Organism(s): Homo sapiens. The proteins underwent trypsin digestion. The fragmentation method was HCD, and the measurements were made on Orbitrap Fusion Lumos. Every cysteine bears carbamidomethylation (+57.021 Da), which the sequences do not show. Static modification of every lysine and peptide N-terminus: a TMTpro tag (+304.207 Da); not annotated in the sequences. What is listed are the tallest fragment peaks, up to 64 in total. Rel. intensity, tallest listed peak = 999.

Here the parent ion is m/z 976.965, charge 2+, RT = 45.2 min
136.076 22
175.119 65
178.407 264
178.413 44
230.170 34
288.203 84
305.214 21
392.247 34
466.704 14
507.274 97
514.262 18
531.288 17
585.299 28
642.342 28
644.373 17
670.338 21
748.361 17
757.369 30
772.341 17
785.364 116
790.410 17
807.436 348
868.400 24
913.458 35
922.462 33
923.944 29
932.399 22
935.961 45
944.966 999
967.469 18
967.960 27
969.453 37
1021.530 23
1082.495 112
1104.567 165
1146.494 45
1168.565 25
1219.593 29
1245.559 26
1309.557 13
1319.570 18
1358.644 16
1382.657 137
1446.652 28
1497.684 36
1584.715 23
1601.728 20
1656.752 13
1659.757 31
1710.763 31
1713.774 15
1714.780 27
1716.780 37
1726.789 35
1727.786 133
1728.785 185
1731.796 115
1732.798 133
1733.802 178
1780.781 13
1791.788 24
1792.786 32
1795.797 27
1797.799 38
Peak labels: 136.08 [immonium Y], 175.12 [y(1)], 288.20 [y(2)], 305.21 [intact tag], 392.25 [b(1)], 507.27 [b(2)], 514.26 [y(4)-NH3], 531.29 [y(4)], 642.34 [a(3)], 644.37 [y(5)], 670.34 [b(3)], 757.37 [a(4)], 772.34 [y(12)-H2O++], 785.36 [b(4)], 790.41 [y(6)-NH3], 807.44 [y(6)], 868.40 [b(5)-CH4SO], 922.46 [y(7)], 932.40 [b(5)], 944.97 [precursor-CH4SO++], 967.47 [b(6)-CH4SO], 967.96 [precursor-H2O++], 1021.53 [y(8)], 1082.50 [b(7)-CH4SO], 1104.57 [y(9)-CH4SO], 1146.49 [b(7)], 1168.57 [y(9)], 1219.59 [y(10)-CH4SO], 1245.56 [b(8)-CH4SO], 1309.56 [b(8)], 1358.64 [b(9)-CH4SO], 1382.66 [y(11)-CH4SO], 1446.65 [y(11)], 1497.68 [y(12)-CH4SO], 1601.73 [b(11)-CH4SO]
Putative peptide: SDYDM[Oxidation]VDYLNELR, 99%
Modifications: oxidation on M5
Formula: C78[13C]7H130N18[15N]2O30S
Calculated mass: 1951.9158 Da
Intensity explained: 62%
Backbone bonds with an ion: 11 of 12
Neutral mass: 1951.915 Da
Order taken from the database: N10-E11